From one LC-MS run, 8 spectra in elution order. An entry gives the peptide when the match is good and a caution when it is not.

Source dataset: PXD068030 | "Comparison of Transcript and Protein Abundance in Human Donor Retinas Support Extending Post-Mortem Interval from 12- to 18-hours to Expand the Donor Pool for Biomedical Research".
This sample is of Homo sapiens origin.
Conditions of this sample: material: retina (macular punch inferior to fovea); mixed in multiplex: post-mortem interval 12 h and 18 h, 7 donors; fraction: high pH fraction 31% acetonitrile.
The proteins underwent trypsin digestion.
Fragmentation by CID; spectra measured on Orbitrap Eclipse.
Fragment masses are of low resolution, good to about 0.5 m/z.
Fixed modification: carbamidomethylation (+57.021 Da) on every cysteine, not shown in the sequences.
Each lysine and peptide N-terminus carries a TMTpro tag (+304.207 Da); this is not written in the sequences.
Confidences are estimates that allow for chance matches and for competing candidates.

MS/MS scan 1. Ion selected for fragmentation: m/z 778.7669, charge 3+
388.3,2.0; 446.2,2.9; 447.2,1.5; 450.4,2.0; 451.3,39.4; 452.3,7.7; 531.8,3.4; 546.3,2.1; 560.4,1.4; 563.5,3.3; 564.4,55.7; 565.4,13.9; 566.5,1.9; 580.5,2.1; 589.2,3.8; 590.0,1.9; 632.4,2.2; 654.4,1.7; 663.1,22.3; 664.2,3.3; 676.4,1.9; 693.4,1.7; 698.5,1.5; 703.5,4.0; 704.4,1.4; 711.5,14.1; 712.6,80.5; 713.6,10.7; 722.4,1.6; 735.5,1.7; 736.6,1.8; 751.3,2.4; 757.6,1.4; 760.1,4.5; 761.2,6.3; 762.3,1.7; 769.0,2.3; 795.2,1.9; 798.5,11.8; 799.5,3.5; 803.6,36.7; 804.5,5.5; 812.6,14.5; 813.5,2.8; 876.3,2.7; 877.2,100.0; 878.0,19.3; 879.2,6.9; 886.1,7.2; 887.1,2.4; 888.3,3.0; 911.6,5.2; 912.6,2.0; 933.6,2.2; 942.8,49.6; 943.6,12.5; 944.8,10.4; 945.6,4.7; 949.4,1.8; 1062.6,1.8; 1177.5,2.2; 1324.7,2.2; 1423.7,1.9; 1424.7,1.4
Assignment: SEAAN[Deamidated]GNLDFVLSFLK, leaning, 75%; else SEAANGN[Deamidated]LDFVLSFLK, doubtful, 15%
These differ only in where the modification sits.
Precursor neutral mass: 2333.279 Da
Ion assignments, assuming the first:
388.3,2.0 [?]; 446.2,2.9 [?]; 447.2,1.5 [?]; 450.4,2.0 [?]; 451.3,39.4 [y1]; 452.3,7.7 [y1+i]; 531.8,3.4 [b8^2]; 546.3,2.1 [y2-H2O]; 560.4,1.4 [?]; 563.5,3.3 [?]; 564.4,55.7 [y2]; 565.4,13.9 [y2+i]; 566.5,1.9 [?]; 580.5,2.1 [b9-H2O^2]; 589.2,3.8 [b9^2]; 590.0,1.9 [?]; 632.4,2.2 [?]; 654.4,1.7 [?]; 663.1,22.3 [b10^2]; 664.2,3.3 [?]; 676.4,1.9 [?]; 693.4,1.7 [?]; 698.5,1.5 [?]; 703.5,4.0 [b11-H2O^2]; 704.4,1.4 [?]; 711.5,14.1 [y3]; 712.6,80.5 [b11^2]; 713.6,10.7 [?]; 722.4,1.6 [?]; 735.5,1.7 [?]; 736.6,1.8 [?]; 751.3,2.4 [?]; 757.6,1.4 [?]; 760.1,4.5 [b12-H2O^2]; 761.2,6.3 [?]; 762.3,1.7 [?]; 769.0,2.3 [b12^2]; 795.2,1.9 [?]; 798.5,11.8 [y4]; 799.5,3.5 [y4+i]; 803.6,36.7 [b13-H2O^2]; 804.5,5.5 [?]; 812.6,14.5 [b13^2]; 813.5,2.8 [?]; 876.3,2.7 [?]; 877.2,100.0 [b14-H2O^2]; 878.0,19.3 [?]; 879.2,6.9 [?]; 886.1,7.2 [b14^2]; 887.1,2.4 [?]; 888.3,3.0 [?]; 911.6,5.2 [y5]; 912.6,2.0 [y5+i]; 933.6,2.2 [b15-H2O^2]; 942.8,49.6 [b15^2]; 943.6,12.5 [?]; 944.8,10.4 [?]; 945.6,4.7 [?]; 949.4,1.8 [b7]; 1062.6,1.8 [b8]; 1177.5,2.2 [b9]; 1324.7,2.2 [b10]; 1423.7,1.9 [b11]; 1424.7,1.4 [b11+i]

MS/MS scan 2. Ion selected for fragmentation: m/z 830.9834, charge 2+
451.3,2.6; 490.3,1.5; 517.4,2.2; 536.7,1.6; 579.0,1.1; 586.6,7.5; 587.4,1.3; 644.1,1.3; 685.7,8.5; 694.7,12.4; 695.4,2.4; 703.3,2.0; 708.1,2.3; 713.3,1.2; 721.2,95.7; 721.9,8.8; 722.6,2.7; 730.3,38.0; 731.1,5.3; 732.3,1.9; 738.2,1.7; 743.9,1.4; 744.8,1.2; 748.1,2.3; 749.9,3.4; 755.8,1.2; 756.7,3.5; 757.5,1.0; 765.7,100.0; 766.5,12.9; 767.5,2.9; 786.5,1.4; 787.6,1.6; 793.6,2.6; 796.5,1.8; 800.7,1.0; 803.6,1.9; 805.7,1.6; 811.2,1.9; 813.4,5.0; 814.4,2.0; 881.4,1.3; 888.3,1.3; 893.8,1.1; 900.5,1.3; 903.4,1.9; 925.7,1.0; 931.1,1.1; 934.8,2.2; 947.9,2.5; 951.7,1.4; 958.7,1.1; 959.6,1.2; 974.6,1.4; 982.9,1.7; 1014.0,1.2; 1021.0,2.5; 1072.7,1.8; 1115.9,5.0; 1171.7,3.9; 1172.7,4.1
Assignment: LVWQQLVDTAAL, leaning, 75%
Precursor neutral mass: 1659.952 Da
Ion assignments:
451.3,2.6 [?]; 490.3,1.5 [?]; 517.4,2.2 [b2]; 536.7,1.6 [?]; 579.0,1.1 [?]; 586.6,7.5 [?]; 587.4,1.3 [?]; 644.1,1.3 [?]; 685.7,8.5 [?]; 694.7,12.4 [?]; 695.4,2.4 [?]; 703.3,2.0 [?]; 708.1,2.3 [?]; 713.3,1.2 [?]; 721.2,95.7 [?]; 721.9,8.8 [?]; 722.6,2.7 [?]; 730.3,38.0 [?]; 731.1,5.3 [?]; 732.3,1.9 [?]; 738.2,1.7 [?]; 743.9,1.4 [?]; 744.8,1.2 [?]; 748.1,2.3 [?]; 749.9,3.4 [?]; 755.8,1.2 [?]; 756.7,3.5 [?]; 757.5,1.0 [?]; 765.7,100.0 [?]; 766.5,12.9 [?]; 767.5,2.9 [?]; 786.5,1.4 [?]; 787.6,1.6 [?]; 793.6,2.6 [?]; 796.5,1.8 [?]; 800.7,1.0 [?]; 803.6,1.9 [?]; 805.7,1.6 [?]; 811.2,1.9 [?]; 813.4,5.0 [?]; 814.4,2.0 [?]; 881.4,1.3 [?]; 888.3,1.3 [?]; 893.8,1.1 [?]; 900.5,1.3 [?]; 903.4,1.9 [?]; 925.7,1.0 [?]; 931.1,1.1 [?]; 934.8,2.2 [?]; 947.9,2.5 [?]; 951.7,1.4 [?]; 958.7,1.1 [?]; 959.6,1.2 [?]; 974.6,1.4 [?]; 982.9,1.7 [?]; 1014.0,1.2 [?]; 1021.0,2.5 [?]; 1072.7,1.8 [?]; 1115.9,5.0 [?]; 1171.7,3.9 [b7]; 1172.7,4.1 [?]

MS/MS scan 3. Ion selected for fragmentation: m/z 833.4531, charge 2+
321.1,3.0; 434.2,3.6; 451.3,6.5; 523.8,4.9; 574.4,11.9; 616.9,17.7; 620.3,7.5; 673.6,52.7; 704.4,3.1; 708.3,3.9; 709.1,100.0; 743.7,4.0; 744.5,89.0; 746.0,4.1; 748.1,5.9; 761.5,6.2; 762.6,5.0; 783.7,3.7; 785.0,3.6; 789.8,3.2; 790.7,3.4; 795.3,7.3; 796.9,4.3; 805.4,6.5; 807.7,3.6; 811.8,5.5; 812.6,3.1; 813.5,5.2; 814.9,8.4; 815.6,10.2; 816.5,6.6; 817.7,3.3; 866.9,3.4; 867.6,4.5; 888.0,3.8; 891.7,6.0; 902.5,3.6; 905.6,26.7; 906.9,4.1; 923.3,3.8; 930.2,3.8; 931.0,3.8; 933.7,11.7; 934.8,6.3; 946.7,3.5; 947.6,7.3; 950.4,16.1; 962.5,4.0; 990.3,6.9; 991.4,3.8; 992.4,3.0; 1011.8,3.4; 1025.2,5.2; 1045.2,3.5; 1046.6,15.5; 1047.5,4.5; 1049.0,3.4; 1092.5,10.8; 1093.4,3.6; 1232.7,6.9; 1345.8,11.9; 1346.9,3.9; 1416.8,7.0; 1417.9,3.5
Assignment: VAVPEFVWLAAC, fairly confident, 90%
Bonds covered: 6 of 11; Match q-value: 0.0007; Precursor neutral mass: 1664.892 Da
Ion assignments:
321.1,3.0 [y3]; 434.2,3.6 [y4]; 451.3,6.5 [?]; 523.8,4.9 [?]; 574.4,11.9 [b3]; 616.9,17.7 [?]; 620.3,7.5 [y5]; 673.6,52.7 [?]; 704.4,3.1 [?]; 708.3,3.9 [?]; 709.1,100.0 [?]; 743.7,4.0 [?]; 744.5,89.0 [?]; 746.0,4.1 [?]; 748.1,5.9 [?]; 761.5,6.2 [?]; 762.6,5.0 [?]; 783.7,3.7 [?]; 785.0,3.6 [?]; 789.8,3.2 [?]; 790.7,3.4 [?]; 795.3,7.3 [?]; 796.9,4.3 [?]; 805.4,6.5 [?]; 807.7,3.6 [?]; 811.8,5.5 [?]; 812.6,3.1 [?]; 813.5,5.2 [?]; 814.9,8.4 [?]; 815.6,10.2 [?]; 816.5,6.6 [?]; 817.7,3.3 [?]; 866.9,3.4 [?]; 867.6,4.5 [?]; 888.0,3.8 [?]; 891.7,6.0 [?]; 902.5,3.6 [?]; 905.6,26.7 [?]; 906.9,4.1 [?]; 923.3,3.8 [?]; 930.2,3.8 [?]; 931.0,3.8 [?]; 933.7,11.7 [?]; 934.8,6.3 [?]; 946.7,3.5 [?]; 947.6,7.3 [b6]; 950.4,16.1 [?]; 962.5,4.0 [?]; 990.3,6.9 [?]; 991.4,3.8 [?]; 992.4,3.0 [?]; 1011.8,3.4 [?]; 1025.2,5.2 [?]; 1045.2,3.5 [?]; 1046.6,15.5 [b7]; 1047.5,4.5 [b7+i]; 1049.0,3.4 [?]; 1092.5,10.8 [y9]; 1093.4,3.6 [y9+i]; 1232.7,6.9 [b8]; 1345.8,11.9 [b9]; 1346.9,3.9 [b9+i]; 1416.8,7.0 [b10]; 1417.9,3.5 [b10+i]

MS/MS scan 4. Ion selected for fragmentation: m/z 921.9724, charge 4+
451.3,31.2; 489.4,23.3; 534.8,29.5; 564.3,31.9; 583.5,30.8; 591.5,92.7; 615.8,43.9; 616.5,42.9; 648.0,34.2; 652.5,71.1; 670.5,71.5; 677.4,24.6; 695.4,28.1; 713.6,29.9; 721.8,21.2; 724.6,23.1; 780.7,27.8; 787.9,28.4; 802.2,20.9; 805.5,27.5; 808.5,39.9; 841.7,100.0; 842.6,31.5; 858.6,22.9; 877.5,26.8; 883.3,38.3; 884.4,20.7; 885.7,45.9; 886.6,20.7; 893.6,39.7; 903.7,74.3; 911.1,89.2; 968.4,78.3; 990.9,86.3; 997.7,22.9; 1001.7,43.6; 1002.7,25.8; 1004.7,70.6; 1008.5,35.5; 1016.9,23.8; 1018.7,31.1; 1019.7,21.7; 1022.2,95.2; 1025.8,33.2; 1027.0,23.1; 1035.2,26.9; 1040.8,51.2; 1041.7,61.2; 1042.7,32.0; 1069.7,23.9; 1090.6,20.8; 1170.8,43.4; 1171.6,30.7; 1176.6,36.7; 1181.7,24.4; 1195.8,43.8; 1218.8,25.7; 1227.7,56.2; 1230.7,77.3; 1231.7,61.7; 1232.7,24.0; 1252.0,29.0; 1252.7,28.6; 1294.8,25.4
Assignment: AISCM[Oxidation]GQIICNLGDNLGSDLPNTLQIFLER picked at isotope +2, fairly confident, 90%
Bonds covered: 13 of 29; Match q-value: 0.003; Precursor neutral mass: 3683.860 Da (M+2 peak)
Ion assignments:
451.3,31.2 [?]; 489.4,23.3 [b2]; 534.8,29.5 [?]; 564.3,31.9 [y4]; 583.5,30.8 [?]; 591.5,92.7 [?]; 615.8,43.9 [?]; 616.5,42.9 [?]; 648.0,34.2 [?]; 652.5,71.1 [?]; 670.5,71.5 [?]; 677.4,24.6 [y5]; 695.4,28.1 [?]; 713.6,29.9 [?]; 721.8,21.2 [?]; 724.6,23.1 [?]; 780.7,27.8 [?]; 787.9,28.4 [?]; 802.2,20.9 [y14^2]; 805.5,27.5 [y6]; 808.5,39.9 [?]; 841.7,100.0 [?]; 842.6,31.5 [?]; 858.6,22.9 [y15^2]; 877.5,26.8 [?]; 883.3,38.3 [b5]; 884.4,20.7 [b5+i]; 885.7,45.9 [?]; 886.6,20.7 [?]; 893.6,39.7 [?]; 903.7,74.3 [?]; 911.1,89.2 [?]; 968.4,78.3 [?]; 990.9,86.3 [?]; 997.7,22.9 [?]; 1001.7,43.6 [y18^2]; 1002.7,25.8 [?]; 1004.7,70.6 [?]; 1008.5,35.5 [?]; 1016.9,23.8 [?]; 1018.7,31.1 [?]; 1019.7,21.7 [?]; 1022.2,95.2 [?]; 1025.8,33.2 [?]; 1027.0,23.1 [?]; 1035.2,26.9 [?]; 1040.8,51.2 [?]; 1041.7,61.2 [?]; 1042.7,32.0 [?]; 1069.7,23.9 [b17^2]; 1090.6,20.8 [?]; 1170.8,43.4 [b19^2]; 1171.6,30.7 [?]; 1176.6,36.7 [?]; 1181.7,24.4 [b8]; 1195.8,43.8 [?]; 1218.8,25.7 [?]; 1227.7,56.2 [?]; 1230.7,77.3 [y10]; 1231.7,61.7 [y10+i]; 1232.7,24.0 [?]; 1252.0,29.0 [y22^2]; 1252.7,28.6 [?]; 1294.8,25.4 [b9]

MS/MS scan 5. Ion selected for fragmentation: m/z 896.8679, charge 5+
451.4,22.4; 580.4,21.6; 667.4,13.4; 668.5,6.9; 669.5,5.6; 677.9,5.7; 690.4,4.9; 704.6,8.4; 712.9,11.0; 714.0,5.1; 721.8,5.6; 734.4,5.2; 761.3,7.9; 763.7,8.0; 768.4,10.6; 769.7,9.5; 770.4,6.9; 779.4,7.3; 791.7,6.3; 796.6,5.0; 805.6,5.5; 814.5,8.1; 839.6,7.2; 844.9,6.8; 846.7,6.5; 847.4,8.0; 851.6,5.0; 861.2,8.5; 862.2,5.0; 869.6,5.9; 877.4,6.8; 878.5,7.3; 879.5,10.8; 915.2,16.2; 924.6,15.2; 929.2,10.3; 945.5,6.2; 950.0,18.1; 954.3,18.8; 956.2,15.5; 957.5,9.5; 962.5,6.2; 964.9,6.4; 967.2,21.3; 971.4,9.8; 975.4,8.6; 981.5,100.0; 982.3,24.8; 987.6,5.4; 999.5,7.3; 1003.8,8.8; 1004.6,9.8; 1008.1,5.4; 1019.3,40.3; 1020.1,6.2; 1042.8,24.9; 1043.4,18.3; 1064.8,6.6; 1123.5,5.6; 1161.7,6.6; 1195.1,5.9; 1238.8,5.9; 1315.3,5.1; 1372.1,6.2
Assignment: ITAVDKTEDSLEGCLDCLLQALAQNNTETSEK picked at isotope +1, confident, 98%
Bonds covered: 8 of 31; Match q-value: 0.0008; Precursor neutral mass: 4479.303 Da (M+1 peak)
Ion assignments:
451.4,22.4 [y1]; 580.4,21.6 [y2]; 667.4,13.4 [y3]; 668.5,6.9 [y3+i]; 669.5,5.6 [?]; 677.9,5.7 [y9^2]; 690.4,4.9 [?]; 704.6,8.4 [?]; 712.9,11.0 [?]; 714.0,5.1 [?]; 721.8,5.6 [?]; 734.4,5.2 [?]; 761.3,7.9 [?]; 763.7,8.0 [?]; 768.4,10.6 [y4]; 769.7,9.5 [?]; 770.4,6.9 [?]; 779.4,7.3 [?]; 791.7,6.3 [?]; 796.6,5.0 [?]; 805.6,5.5 [y12^2]; 814.5,8.1 [?]; 839.6,7.2 [?]; 844.9,6.8 [?]; 846.7,6.5 [?]; 847.4,8.0 [?]; 851.6,5.0 [?]; 861.2,8.5 [?]; 862.2,5.0 [?]; 869.6,5.9 [y13^2]; 877.4,6.8 [?]; 878.5,7.3 [?]; 879.5,10.8 [y5-H2O]; 915.2,16.2 [?]; 924.6,15.2 [?]; 929.2,10.3 [?]; 945.5,6.2 [?]; 950.0,18.1 [?]; 954.3,18.8 [?]; 956.2,15.5 [b12^2]; 957.5,9.5 [?]; 962.5,6.2 [?]; 964.9,6.4 [?]; 967.2,21.3 [?]; 971.4,9.8 [?]; 975.4,8.6 [?]; 981.5,100.0 [y6-NH3]; 982.3,24.8 [y6-NH3+i]; 987.6,5.4 [?]; 999.5,7.3 [?]; 1003.8,8.8 [?]; 1004.6,9.8 [?]; 1008.1,5.4 [?]; 1019.3,40.3 [?]; 1020.1,6.2 [?]; 1042.8,24.9 [?]; 1043.4,18.3 [?]; 1064.8,6.6 [?]; 1123.5,5.6 [?]; 1161.7,6.6 [?]; 1195.1,5.9 [?]; 1238.8,5.9 [?]; 1315.3,5.1 [?]; 1372.1,6.2 [?]

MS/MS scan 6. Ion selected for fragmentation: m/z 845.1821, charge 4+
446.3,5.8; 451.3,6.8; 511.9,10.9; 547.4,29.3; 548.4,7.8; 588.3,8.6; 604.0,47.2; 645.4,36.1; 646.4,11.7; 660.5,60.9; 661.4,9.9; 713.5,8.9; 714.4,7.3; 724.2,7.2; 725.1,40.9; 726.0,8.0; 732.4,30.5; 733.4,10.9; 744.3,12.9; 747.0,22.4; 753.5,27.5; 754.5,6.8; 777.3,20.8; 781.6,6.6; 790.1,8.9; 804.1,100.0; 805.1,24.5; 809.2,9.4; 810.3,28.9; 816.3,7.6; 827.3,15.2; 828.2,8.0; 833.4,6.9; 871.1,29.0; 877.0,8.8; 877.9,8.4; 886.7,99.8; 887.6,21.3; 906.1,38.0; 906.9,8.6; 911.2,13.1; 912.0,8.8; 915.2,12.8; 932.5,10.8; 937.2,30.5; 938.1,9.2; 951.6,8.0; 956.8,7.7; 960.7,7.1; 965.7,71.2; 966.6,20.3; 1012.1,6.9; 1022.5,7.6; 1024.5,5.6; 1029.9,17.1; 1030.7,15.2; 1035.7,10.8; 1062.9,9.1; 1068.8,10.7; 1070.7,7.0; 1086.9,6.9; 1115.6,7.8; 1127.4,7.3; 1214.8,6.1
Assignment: MGVEAVMALLEGTPDTPACVVSLSGN[Deamidated]QAVR, tentative, 60%; else MGVEAVMALLEGTPDTPACVVSLSGNQ[Deamidated]AVR, doubtful, 25%
These differ only in where the modification sits.
Precursor neutral mass: 3376.699 Da
Ion assignments, assuming the first:
446.3,5.8 [?]; 451.3,6.8 [?]; 511.9,10.9 [?]; 547.4,29.3 [?]; 548.4,7.8 [?]; 588.3,8.6 [y5]; 604.0,47.2 [b9^2]; 645.4,36.1 [y6]; 646.4,11.7 [y6+i]; 660.5,60.9 [b10^2]; 661.4,9.9 [?]; 713.5,8.9 [?]; 714.4,7.3 [?]; 724.2,7.2 [?]; 725.1,40.9 [b11^2]; 726.0,8.0 [?]; 732.4,30.5 [y7]; 733.4,10.9 [y7+i]; 744.3,12.9 [?]; 747.0,22.4 [?]; 753.5,27.5 [?]; 754.5,6.8 [?]; 777.3,20.8 [?]; 781.6,6.6 [?]; 790.1,8.9 [?]; 804.1,100.0 [b13^2]; 805.1,24.5 [?]; 809.2,9.4 [?]; 810.3,28.9 [?]; 816.3,7.6 [?]; 827.3,15.2 [?]; 828.2,8.0 [?]; 833.4,6.9 [?]; 871.1,29.0 [?]; 877.0,8.8 [?]; 877.9,8.4 [?]; 886.7,99.8 [y17^2]; 887.6,21.3 [?]; 906.1,38.0 [?]; 906.9,8.6 [?]; 911.2,13.1 [?]; 912.0,8.8 [?]; 915.2,12.8 [?]; 932.5,10.8 [y9]; 937.2,30.5 [y18^2]; 938.1,9.2 [?]; 951.6,8.0 [b16-H2O^2]; 956.8,7.7 [?]; 960.7,7.1 [b16^2]; 965.7,71.2 [y19^2]; 966.6,20.3 [?]; 1012.1,6.9 [?]; 1022.5,7.6 [b7]; 1024.5,5.6 [?]; 1029.9,17.1 [y20^2]; 1030.7,15.2 [?]; 1035.7,10.8 [b18-H2O^2]; 1062.9,9.1 [?]; 1068.8,10.7 [?]; 1070.7,7.0 [?]; 1086.9,6.9 [?]; 1115.6,7.8 [b19-H2O^2]; 1127.4,7.3 [?]; 1214.8,6.1 [b21-H2O^2]

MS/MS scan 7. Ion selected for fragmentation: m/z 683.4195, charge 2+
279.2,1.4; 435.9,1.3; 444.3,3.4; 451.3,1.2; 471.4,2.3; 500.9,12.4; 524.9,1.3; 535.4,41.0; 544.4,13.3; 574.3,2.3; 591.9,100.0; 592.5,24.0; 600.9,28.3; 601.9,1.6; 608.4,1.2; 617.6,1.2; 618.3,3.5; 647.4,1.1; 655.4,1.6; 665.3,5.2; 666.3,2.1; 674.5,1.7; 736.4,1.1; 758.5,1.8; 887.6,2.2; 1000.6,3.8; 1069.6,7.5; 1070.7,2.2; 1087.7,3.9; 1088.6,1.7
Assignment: LVLQELSLF, fairly confident, 90%
Bonds covered: 3 of 8; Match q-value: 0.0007; Precursor neutral mass: 1364.824 Da
Ion assignments:
279.2,1.4 [y2]; 435.9,1.3 [?]; 444.3,3.4 [?]; 451.3,1.2 [?]; 471.4,2.3 [?]; 500.9,12.4 [?]; 524.9,1.3 [?]; 535.4,41.0 [?]; 544.4,13.3 [?]; 574.3,2.3 [?]; 591.9,100.0 [?]; 592.5,24.0 [?]; 600.9,28.3 [?]; 601.9,1.6 [?]; 608.4,1.2 [?]; 617.6,1.2 [?]; 618.3,3.5 [?]; 647.4,1.1 [?]; 655.4,1.6 [?]; 665.3,5.2 [?]; 666.3,2.1 [?]; 674.5,1.7 [?]; 736.4,1.1 [?]; 758.5,1.8 [?]; 887.6,2.2 [b5]; 1000.6,3.8 [b6]; 1069.6,7.5 [b7-H2O]; 1070.7,2.2 [?]; 1087.7,3.9 [b7]; 1088.6,1.7 [b7+i]

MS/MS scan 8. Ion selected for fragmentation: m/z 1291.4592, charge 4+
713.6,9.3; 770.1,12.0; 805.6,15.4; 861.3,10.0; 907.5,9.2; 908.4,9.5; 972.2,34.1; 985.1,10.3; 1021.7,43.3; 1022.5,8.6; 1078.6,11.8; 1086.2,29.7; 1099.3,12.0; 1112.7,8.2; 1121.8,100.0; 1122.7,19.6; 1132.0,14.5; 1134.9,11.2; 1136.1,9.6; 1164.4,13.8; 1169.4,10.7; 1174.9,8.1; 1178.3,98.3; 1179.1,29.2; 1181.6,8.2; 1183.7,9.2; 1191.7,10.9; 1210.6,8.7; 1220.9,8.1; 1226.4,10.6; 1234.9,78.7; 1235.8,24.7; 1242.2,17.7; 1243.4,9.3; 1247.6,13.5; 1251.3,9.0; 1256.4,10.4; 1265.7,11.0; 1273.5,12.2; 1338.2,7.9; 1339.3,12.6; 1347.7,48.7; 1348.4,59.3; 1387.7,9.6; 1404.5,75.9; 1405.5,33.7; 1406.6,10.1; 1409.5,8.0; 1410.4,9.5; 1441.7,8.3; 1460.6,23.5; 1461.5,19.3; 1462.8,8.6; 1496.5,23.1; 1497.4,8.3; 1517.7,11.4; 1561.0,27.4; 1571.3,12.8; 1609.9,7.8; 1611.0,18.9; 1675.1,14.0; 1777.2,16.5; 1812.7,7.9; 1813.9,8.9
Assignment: LNLIHSEISNLAGFEVEAIINPTNADIDLKDDLGNTLEK picked at isotope +1, confident, 98%
Bonds covered: 17 of 38; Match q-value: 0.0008; Precursor neutral mass: 5161.808 Da (M+1 peak)
Ion assignments:
713.6,9.3 [b10^2]; 770.1,12.0 [b11^2]; 805.6,15.4 [b12^2]; 861.3,10.0 [?]; 907.5,9.2 [b14^2]; 908.4,9.5 [y5]; 972.2,34.1 [b15^2]; 985.1,10.3 [y12^2]; 1021.7,43.3 [b16^2]; 1022.5,8.6 [?]; 1078.6,11.8 [y7]; 1086.2,29.7 [b17^2]; 1099.3,12.0 [y14^2]; 1112.7,8.2 [?]; 1121.8,100.0 [b18^2]; 1122.7,19.6 [?]; 1132.0,14.5 [?]; 1134.9,11.2 [y15^2]; 1136.1,9.6 [?]; 1164.4,13.8 [?]; 1169.4,10.7 [b19-H2O^2]; 1174.9,8.1 [?]; 1178.3,98.3 [b19^2]; 1179.1,29.2 [?]; 1181.6,8.2 [?]; 1183.7,9.2 [?]; 1191.7,10.9 [y16^2]; 1210.6,8.7 [?]; 1220.9,8.1 [?]; 1226.4,10.6 [?]; 1234.9,78.7 [b20^2]; 1235.8,24.7 [?]; 1242.2,17.7 [y17^2]; 1243.4,9.3 [?]; 1247.6,13.5 [?]; 1251.3,9.0 [?]; 1256.4,10.4 [?]; 1265.7,11.0 [?]; 1273.5,12.2 [?]; 1338.2,7.9 [?]; 1339.3,12.6 [?]; 1347.7,48.7 [y19^2]; 1348.4,59.3 [?]; 1387.7,9.6 [?]; 1404.5,75.9 [y20^2]; 1405.5,33.7 [?]; 1406.6,10.1 [?]; 1409.5,8.0 [?]; 1410.4,9.5 [?]; 1441.7,8.3 [?]; 1460.6,23.5 [?]; 1461.5,19.3 [?]; 1462.8,8.6 [?]; 1496.5,23.1 [y22^2]; 1497.4,8.3 [?]; 1517.7,11.4 [?]; 1561.0,27.4 [y23^2]; 1571.3,12.8 [?]; 1609.9,7.8 [b12]; 1611.0,18.9 [?]; 1675.1,14.0 [y25^2]; 1777.2,16.5 [y27^2]; 1812.7,7.9 [y28^2]; 1813.9,8.9 [?]